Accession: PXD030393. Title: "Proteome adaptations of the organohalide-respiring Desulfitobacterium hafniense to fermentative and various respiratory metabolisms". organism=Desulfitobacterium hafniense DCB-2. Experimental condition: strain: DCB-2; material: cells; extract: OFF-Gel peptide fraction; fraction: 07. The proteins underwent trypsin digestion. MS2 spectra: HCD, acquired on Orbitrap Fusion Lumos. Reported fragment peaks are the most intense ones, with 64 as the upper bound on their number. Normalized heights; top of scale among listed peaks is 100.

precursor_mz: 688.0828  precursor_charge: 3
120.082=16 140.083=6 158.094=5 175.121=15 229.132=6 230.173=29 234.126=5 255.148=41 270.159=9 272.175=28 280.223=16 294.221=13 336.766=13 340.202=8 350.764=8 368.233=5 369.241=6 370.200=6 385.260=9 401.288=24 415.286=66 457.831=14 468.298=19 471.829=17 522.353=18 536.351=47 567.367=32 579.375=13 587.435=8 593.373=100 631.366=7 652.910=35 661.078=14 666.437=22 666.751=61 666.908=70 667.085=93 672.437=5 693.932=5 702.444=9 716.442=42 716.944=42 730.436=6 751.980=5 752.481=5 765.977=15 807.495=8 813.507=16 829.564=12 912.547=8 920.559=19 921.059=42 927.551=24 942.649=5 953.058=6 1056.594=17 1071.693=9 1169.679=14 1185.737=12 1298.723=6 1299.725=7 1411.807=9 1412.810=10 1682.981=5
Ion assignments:
175.12 y1
272.18 y2
385.26 y3
631.37 y5
730.44 y6
587.44 b1
294.22 b1++
350.76 b2++
829.56 b3
415.29 b3++
942.65 b4
471.83 b4++
1071.69 b5
536.35 b5++
1185.74 b6
593.37 b6++
666.91 b7++
716.44 b8++
765.98 b9++
158.09 y1-NH3
255.15 y2-NH3
368.23 y3-NH3
468.30 y4-CH4SO
567.37 y5-CH4SO
666.44 y6-CH4SO
813.51 y7-CH4SO
927.55 y8-CH4SO
1056.59 y9-CH4SO
1169.68 y10-CH4SO
1298.72 y11-CH4SO
1411.81 y12-CH4SO
666.75 p-CH4SO+++
120.08 imm F
230.17 cleaved tag
667.09 p-CH4SO+++ isotope
716.94 b8++ isotope
1299.73 y11-CH4SO isotope
1412.81 y12-CH4SO isotope
Interpretation: [TMT6plex]-K[TMT6plex]LELENFVVM[Oxidation]IPR, 99%
Precursor error: +9.9 ppm; Matched intensity: 76%; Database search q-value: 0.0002; Protein match: Transcriptional regulator, GntR family (Dhaf_0088, B8FY52); Residues: 61-73; Species: Desulfitobacterium hafniense